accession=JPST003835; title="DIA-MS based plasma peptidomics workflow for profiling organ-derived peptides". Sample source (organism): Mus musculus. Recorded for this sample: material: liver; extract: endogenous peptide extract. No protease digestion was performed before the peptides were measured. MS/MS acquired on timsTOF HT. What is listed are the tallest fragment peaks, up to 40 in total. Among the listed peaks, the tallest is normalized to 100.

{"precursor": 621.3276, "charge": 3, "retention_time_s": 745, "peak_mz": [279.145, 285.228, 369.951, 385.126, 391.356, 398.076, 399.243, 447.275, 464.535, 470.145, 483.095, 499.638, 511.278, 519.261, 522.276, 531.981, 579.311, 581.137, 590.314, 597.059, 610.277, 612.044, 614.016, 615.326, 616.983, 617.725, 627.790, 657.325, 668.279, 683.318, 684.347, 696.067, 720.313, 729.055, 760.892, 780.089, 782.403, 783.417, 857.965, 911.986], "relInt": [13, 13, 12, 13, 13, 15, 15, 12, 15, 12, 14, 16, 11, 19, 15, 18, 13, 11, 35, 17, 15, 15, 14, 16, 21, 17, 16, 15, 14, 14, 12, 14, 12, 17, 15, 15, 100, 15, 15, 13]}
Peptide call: (ac)-AGKPVLHHFNARGRME
Match probability: 0.90
Chemical formula: C81H128N28O21S | Matched intensity: 27% | Cleavages seen: 4 of 15 | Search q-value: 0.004
Ion assignments: 627.790 (y10++), 684.347 (y11++), 782.403 (y13++), 857.965 (b15++), 783.417 (b14-H2O++), 615.326 (precursor-H2O+++), 447.275 (internal PVLH)